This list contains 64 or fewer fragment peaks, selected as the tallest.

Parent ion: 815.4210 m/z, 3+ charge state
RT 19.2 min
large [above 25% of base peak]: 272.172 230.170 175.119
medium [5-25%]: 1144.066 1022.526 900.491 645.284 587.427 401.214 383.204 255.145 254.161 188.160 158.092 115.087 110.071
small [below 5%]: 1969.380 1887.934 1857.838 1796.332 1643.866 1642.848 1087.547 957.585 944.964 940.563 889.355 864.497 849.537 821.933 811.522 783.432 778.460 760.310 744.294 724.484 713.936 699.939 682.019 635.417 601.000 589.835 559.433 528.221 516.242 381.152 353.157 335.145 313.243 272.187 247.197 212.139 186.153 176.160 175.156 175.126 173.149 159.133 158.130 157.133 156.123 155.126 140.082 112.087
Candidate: (tmt)-K(tmt)HSEK(tmt)EEEDEDEPR [0.99]
Calculated monoisotopic mass: 2443.2435 Da; Share of listed intensity explained: 68%; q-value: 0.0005; Observed mass: 2443.241 Da
Fragment assignments:
y1+	175.119
y2+	272.172
y3+	401.214
y4+	516.242
y5+	645.284
y6+	760.310
y7+	889.355
y13+	1857.838
b1+	587.427
b2+	724.484
b3+	811.522
b4+	940.563
b6++	713.936
b7++	778.460
b9++	900.491
b11++	1022.526
y1-NH3+	158.092
y2-H2O+	254.161
y2-NH3+	255.145
y3-H2O+	383.204
a1+	559.433
Imm-H	110.071
Imm-R-NH3	112.087
cleaved tag	230.170

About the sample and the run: Sample source (organism): Lathyrus oleraceus subsp. oleraceus. Experimental condition: material: seed protein isolate. Enzymatic digestion was performed using trypsin. How were the spectra acquired? On Q Exactive, using HCD.